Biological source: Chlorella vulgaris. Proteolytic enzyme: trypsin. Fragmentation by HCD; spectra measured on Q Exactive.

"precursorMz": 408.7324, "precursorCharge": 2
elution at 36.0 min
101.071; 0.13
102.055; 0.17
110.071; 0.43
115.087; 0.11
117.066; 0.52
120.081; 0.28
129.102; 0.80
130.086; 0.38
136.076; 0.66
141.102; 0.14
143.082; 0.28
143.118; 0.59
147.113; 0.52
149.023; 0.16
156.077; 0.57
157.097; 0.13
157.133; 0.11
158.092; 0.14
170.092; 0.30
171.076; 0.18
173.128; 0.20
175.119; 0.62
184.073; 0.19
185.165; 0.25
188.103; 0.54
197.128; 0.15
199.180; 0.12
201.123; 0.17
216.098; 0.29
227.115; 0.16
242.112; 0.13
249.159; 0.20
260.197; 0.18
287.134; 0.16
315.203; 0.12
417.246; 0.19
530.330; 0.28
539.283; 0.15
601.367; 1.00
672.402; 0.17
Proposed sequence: [Carbamidomethyl]-SAALLER
How sure: 80%
Alternatives: none of these (confidence 20%)
Neutral mass: 815.450 Da
Matched peaks:
* 601.367 = y5
* 175.119 = y1
* 188.103 = a2
* 117.066 = a1
* 216.098 = b2
* 530.330 = y4
* 417.246 = y3
* 672.402 = y6
* 102.055 = imm E
* 287.134 = b3
* 158.092 = y1-NH3